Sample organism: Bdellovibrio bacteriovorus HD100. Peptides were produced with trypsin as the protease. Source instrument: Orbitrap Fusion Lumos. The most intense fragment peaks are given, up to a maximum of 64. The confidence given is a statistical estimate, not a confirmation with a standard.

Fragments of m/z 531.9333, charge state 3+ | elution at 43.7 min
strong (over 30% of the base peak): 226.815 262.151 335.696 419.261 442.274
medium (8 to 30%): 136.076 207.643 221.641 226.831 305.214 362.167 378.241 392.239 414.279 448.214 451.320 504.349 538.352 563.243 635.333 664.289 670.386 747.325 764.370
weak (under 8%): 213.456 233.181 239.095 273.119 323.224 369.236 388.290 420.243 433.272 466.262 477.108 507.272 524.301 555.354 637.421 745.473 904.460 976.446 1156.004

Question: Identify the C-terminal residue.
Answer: The residue is arginine (R).

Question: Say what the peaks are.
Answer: y2+ +SR at 262.151; y4+ +AD at 448.214; y5+ +D at 563.243; y6+ +T at 664.289; b1+ +(tmtpro)-H at 442.274; b1++ at 221.641; b2+ +L at 555.354; b3+ +D at 670.386; b3++ at 335.696; b4++ +L at 392.239; y5-H2O++ at 273.119; y7-CH4SO+ at 747.325; b6-H2O++ at 507.272; a1+ at 414.279; whole tag at 305.214

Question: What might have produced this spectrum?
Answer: (tmtpro)-HLDLM(ox)TDADSR (0.99)

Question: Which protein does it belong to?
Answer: Lysine--tRNA ligase (lysS, Q6MKP9), residues 173 to 183.

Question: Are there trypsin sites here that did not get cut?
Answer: None.